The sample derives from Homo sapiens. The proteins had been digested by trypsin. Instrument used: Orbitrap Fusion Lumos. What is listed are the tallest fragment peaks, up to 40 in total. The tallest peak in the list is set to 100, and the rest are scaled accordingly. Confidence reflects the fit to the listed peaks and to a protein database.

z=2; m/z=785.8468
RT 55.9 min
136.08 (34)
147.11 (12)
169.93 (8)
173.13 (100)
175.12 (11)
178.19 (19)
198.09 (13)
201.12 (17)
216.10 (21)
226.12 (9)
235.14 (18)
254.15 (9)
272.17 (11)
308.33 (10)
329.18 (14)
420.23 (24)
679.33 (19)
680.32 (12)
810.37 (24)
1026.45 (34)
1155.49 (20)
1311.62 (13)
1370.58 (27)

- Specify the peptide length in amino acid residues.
  13 residues in total.

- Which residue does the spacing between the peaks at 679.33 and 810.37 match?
  With a residue mass of 131.04, methionine (M) matches the gap of 131.04.

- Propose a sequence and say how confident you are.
  TVNTESEMMQC(cam)LK
Probability correct: 0.99
Alternatives: none close

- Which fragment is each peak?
  147.11 y1 +K, 420.23 y3 +C(cam)L, 679.33 y5 +MQ, 810.37 y6 +M, 1026.45 y8 +SE, 1155.49 y9 +E, 1370.58 y11 +NT, 201.12 b2 +TV, 173.13 a2, 198.09 internal NT-H2O, 216.10 internal NT

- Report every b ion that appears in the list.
  b2.

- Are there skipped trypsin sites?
  None present.

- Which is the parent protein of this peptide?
  Kinesin-like protein KIF21A (KIF21A, Q7Z4S6), residues 194 to 206.

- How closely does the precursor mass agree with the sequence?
  Error in ppm: -3.0 (calculated m/z 785.8491).